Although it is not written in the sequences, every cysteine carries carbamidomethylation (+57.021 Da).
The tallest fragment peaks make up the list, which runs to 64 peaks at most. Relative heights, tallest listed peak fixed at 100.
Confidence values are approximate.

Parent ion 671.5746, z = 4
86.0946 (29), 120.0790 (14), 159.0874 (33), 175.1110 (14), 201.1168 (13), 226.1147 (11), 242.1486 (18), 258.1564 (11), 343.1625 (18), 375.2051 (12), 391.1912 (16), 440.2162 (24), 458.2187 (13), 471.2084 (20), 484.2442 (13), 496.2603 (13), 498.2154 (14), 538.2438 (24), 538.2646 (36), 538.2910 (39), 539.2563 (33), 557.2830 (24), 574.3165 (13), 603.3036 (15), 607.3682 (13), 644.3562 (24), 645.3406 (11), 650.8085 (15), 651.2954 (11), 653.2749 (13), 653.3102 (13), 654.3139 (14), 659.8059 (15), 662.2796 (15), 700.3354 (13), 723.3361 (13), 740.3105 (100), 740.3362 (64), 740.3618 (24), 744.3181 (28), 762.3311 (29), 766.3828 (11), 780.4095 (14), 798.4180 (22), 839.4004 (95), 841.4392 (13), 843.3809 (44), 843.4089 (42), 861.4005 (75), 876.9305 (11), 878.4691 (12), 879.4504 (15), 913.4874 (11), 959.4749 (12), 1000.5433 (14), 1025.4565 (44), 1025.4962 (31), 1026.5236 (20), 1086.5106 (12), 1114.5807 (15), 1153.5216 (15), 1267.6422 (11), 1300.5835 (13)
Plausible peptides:
  SWSHYTVPAGMTVIQWVSDFSER [0.99]
Modified residues: none | Molecular formula: C122H175N31O36S | Monoisotopic mass: 2682.2537 Da | Error: +5.8 ppm | Intensity explained: 44% | Cleavages seen: 11 of 22 | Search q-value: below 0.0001 | Protein's organism: Homo sapiens
Peak assignments:
m/z 86.09: Imm-L/I
m/z 120.08: Imm-F
m/z 391.19: y3+
m/z 498.22: b4+
m/z 538.26: y4+
m/z 557.28: PAGMTV internal
m/z 650.81: b12-H2O++
m/z 659.81: b12++
m/z 700.34: b13-H2O++
m/z 740.31: y6+
m/z 744.32: b6-H2O+
m/z 762.33: b6+
m/z 839.40: y7+
m/z 843.38: b7-H2O+
m/z 861.40: b7+
m/z 1025.46: y8+
m/z 1086.51: b10+
m/z 1153.52: y9+
m/z 1300.58: b12-H2O+

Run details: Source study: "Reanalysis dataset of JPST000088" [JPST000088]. The sample was taken from Homo sapiens. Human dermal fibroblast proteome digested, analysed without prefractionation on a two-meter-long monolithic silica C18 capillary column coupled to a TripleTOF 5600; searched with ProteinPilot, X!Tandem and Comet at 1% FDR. Digestion protease: trypsin. The measurements were made on TripleTOF 5600.